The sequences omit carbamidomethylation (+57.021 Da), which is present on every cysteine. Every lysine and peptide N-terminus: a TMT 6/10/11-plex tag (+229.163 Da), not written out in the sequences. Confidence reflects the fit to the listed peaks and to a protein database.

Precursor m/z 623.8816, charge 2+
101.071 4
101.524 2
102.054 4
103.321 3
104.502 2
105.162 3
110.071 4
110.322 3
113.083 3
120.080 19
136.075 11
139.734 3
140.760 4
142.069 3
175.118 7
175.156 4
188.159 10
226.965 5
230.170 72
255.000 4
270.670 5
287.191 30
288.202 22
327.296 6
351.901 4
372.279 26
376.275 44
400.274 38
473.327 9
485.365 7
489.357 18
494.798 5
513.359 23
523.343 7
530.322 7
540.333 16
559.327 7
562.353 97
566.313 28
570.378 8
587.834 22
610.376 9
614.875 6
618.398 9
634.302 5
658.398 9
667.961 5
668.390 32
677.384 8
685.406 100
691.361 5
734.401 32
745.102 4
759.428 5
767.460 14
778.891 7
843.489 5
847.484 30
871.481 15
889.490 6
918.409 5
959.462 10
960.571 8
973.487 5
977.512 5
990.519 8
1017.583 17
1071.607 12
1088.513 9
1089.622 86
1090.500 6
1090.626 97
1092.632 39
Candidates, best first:
#1 GILGDWK, probability 0.99
Mods: only the fixed ones
Elemental formula: C53[13C]8H97N11[15N]2O14
Monoisotopic mass: 1245.7487 Da
Error: -0.0 ppm
Explained intensity: 45%
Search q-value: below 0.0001
From protein: Sulfotransferase (LOC101086557, A0ABI7X3L8)
Position in protein: 259-265
Observed mass: 1245.749 Da
Order taken from the database: none
Annotated peaks: b_5 = 685.406; y_2 = 562.353; tag ion = 230.170; y_1 = 376.275; b_2 = 400.274; y_4 = 734.401; y_5 = 847.484; b_1 = 287.191; a_2 = 372.279; b_3 = 513.359; b_6 = 871.481; y_6 = 960.571; y_3 = 677.384; b_4 = 570.378; a_3 = 485.365; parent-H2O++ = 614.875; a_6 = 843.489

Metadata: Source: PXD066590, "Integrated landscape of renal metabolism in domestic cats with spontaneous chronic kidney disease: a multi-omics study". Organism of origin: Felis catus. Sample details: material: kidney medulla. The peptides result from digestion with trypsin. Instrument for these spectra: Orbitrap Fusion Lumos.